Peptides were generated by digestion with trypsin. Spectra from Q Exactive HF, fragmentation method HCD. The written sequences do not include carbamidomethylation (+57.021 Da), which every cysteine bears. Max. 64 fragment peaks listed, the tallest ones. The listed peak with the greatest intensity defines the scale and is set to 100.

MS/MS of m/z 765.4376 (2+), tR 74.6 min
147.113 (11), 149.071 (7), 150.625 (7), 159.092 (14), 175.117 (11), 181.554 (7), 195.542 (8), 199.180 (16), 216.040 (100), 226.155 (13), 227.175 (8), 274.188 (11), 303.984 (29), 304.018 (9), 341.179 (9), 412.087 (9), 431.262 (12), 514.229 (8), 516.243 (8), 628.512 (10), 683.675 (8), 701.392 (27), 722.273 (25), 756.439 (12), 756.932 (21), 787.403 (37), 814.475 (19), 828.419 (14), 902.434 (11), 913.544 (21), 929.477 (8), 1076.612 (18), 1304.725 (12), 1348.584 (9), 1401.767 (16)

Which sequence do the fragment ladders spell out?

The 2+ precursor ion, m/z 765.4376, has neutral mass 1528.861 Da.

y ladder, read from the C-terminal end, beginning with water plus a proton (19.018):
y1 175.117: +156.099 = R
y2 274.188: +99.071 = V
y? 701.392: +427.204 = a gap, not read here
y? 814.475: +113.083 = L/I
y? 913.544: +99.069 = V
y? 1076.612: +163.068 = Y
y? 1304.725: +228.113 = a gap that may be D + L/I, or E + V, or M + P (this step gives no order)
y? 1401.767: +97.042 = P
From the final y ion to the whole peptide (MH+): 128.10 = K

b ladder, read from the N-terminal end, beginning with a proton (1.007):
b2 226.155: +225.148 = a gap that may be K + P (this step gives no order)
b3 341.179: +115.024 = D

The complement of y 1076.612 lies 113.08 from b 341.179: L/I

That gives KPDLYVL[427.204 Da]VR; these steps do not settle the rest. I and L are not distinguished.

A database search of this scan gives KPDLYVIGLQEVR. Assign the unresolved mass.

- GLQE: calculated 427.207, observed 427.204
Whole peptide: calculated 1528.861 Da, measured 1528.861.

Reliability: secure
Peak identities: 701.392 = y6, 756.932 = precursor-NH3 2+, 913.544 = y8, 814.475 = y7, 1076.612 = y9, 1401.767 = y12, 226.155 = b2, 756.439 = precursor-H2O 2+, 1304.725 = y11, 175.117 = y1, 274.188 = y2, 341.179 = b3